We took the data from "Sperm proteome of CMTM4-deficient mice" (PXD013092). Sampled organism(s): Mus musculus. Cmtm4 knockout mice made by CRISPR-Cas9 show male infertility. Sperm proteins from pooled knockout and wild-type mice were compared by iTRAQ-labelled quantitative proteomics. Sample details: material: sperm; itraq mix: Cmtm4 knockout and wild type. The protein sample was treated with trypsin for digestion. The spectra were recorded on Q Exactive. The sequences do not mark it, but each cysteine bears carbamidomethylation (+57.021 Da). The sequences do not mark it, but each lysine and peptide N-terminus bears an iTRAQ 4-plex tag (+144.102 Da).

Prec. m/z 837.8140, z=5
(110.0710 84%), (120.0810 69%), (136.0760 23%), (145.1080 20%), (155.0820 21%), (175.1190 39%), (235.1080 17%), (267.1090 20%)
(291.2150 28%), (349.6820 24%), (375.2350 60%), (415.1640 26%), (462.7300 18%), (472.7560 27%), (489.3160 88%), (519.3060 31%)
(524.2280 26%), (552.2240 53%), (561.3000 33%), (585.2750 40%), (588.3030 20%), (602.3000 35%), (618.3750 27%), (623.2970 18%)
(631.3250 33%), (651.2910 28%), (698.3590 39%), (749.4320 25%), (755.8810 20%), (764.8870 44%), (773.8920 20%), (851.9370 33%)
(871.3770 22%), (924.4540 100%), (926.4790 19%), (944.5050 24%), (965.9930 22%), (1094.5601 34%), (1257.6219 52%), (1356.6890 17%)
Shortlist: {"THSDSKPYGPTSVGLDFSLPGMEHVYGIPEHADSLR": "90%"}
Monoisotopic mass: 4184.0517 Da
Cleavages seen: 14 of 35
Taxon: Mus musculus
Neutral mass: 4184.034 Da
Residues whose order the peaks leave open: T1-D4, S5-K6, P7-G9, P10-S12, V13-G14, L15-D16, F17-H24, G27-I28, P29-E30, A32-D33, S34-L35
Ion assignments:
110.07  imm. H
120.08  imm. F
136.08  imm. Y
145.11  whole tag
155.08  GP internal
175.12  y1
235.11  FS internal
267.11  EH internal
349.68  y6^2+
375.24  y3
415.16  PGME internal
462.73  y8^2+
472.76  b6^2+
552.22  PGMEH internal
561.30  y5
585.28  b4
631.33  b9^2+
651.29  PGMEHV internal
698.36  y6
764.89  b12-18^2+
773.89  b12^2+
851.94  b14^2+
924.45  y8
944.51  b6
965.99  b16^2+
1094.56  y10
1257.62  y11
1356.69  y12